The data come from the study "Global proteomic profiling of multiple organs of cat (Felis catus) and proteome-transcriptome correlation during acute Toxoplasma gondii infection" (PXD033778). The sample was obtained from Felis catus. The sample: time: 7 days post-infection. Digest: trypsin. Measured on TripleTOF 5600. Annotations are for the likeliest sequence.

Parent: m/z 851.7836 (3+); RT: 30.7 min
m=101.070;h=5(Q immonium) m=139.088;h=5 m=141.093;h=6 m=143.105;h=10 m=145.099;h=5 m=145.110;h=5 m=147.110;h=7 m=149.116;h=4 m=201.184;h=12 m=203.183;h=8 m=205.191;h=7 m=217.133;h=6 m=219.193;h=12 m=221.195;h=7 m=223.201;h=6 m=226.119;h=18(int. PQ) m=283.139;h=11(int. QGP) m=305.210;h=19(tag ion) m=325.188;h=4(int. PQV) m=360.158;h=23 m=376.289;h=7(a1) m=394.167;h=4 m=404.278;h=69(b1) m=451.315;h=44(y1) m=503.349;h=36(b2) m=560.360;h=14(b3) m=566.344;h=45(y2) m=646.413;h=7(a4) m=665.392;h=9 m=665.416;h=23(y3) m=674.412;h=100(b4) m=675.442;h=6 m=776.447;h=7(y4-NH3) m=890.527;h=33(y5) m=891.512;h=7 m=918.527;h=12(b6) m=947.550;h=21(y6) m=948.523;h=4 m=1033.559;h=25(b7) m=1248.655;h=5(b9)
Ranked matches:
1. (itraq8)-VVGNPFDSQTEQGPQVDK(itraq8) (prob. 0.99)
Elemental formula: C97[13C]14H177N29[15N]2O37; Calculated mass: 2552.3332 Da; Mass error: -1.7 ppm; Explained intensity: 77%; Bonds covered: 12 of 17; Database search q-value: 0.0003; Protein's organism: Felis catus; Order not shown by the fragments: P5-F6, S8-Q9, T10-Q12, P14-Q15